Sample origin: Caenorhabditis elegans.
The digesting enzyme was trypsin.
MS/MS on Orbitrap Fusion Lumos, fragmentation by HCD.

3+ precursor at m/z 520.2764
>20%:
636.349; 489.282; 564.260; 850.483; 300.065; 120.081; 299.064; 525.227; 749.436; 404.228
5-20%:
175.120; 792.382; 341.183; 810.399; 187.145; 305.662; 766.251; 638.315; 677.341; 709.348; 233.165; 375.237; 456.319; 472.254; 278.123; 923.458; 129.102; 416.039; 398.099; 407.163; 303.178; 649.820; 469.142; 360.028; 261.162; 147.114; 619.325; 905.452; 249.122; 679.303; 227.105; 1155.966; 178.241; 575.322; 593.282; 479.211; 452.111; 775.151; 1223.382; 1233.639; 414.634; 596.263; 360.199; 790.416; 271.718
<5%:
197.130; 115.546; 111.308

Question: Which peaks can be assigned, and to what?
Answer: 175.120 [y1 +R], 375.237 [y3 +SL], 489.282 [y4 +N], 636.349 [y5 +F], 749.436 [y6 +L], 850.483 [y7 +T], 525.227 [b4], 638.315 [b5 +L], 709.348 [b6 +A], 810.399 [b7 +T], 472.254 [y4-NH3], 619.325 [y5-NH3], 792.382 [b7-H2O], 233.165 [internal-LF-CO], 261.162 [internal-LF], 120.081 [imm F]

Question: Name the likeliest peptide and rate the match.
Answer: LC(+57.02)HNLATLFNSLR (confidence 99%)